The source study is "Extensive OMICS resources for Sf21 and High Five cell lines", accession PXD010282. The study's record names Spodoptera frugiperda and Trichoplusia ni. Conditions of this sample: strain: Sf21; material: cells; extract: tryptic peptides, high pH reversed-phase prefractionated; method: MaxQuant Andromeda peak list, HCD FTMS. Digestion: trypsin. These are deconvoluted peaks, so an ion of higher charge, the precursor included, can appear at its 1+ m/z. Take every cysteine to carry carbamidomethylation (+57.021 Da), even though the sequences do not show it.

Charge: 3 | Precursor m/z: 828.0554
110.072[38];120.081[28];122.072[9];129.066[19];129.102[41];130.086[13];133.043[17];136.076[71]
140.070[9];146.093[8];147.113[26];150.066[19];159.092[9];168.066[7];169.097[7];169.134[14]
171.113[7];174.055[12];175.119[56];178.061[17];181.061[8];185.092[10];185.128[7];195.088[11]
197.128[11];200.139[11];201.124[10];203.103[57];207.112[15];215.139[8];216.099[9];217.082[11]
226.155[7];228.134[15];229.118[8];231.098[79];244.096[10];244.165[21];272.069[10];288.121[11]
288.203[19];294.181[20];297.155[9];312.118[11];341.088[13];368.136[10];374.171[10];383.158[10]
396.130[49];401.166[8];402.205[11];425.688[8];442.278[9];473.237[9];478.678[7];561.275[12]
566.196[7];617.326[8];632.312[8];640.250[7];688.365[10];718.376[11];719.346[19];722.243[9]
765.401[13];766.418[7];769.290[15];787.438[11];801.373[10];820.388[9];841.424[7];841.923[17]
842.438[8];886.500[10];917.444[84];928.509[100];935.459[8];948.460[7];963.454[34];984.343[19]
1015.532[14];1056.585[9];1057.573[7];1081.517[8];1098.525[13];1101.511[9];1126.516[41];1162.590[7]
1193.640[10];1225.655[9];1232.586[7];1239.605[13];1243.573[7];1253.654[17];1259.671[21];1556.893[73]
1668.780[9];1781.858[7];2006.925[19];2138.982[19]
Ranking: {"TEIDQNLEEGCHQPLTAEELR": "99%"}
PTMs: only the fixed ones; Calculated mass: 2481.1442 Da; Bonds covered: 12 of 20; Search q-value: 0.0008; Precursor neutral mass: 2481.144 Da
Annotation: 175.119 is y(1) | 288.203 is y(2) | 617.326 is y(5) | 718.376 is y(6) | 928.509 is y(8) | 1056.585 is y(9) | 1193.640 is y(10) | 1668.780 is y(14) | 1781.858 is y(15) | 948.460 is y(16)++ | 2138.982 is y(18) | 1126.516 is y(19)++ | 231.098 is b(2) | 2006.925 is y(17)-NH3 | 203.103 is a(2) | 110.072 is immonium H | 133.043 is immonium C(cam)
Further peaks fit a co-eluting peptide: PVSAEDHNIYIYYPTSAGGGSQR (3+), giving 197.128 is b(2) | 561.275 is y(6) | 632.312 is y(7) | 719.346 is y(8) | 820.388 is y(9) | 917.444 is y(10) | 963.454 is b(9) | 1239.605 is b(11) | 1243.573 is y(12)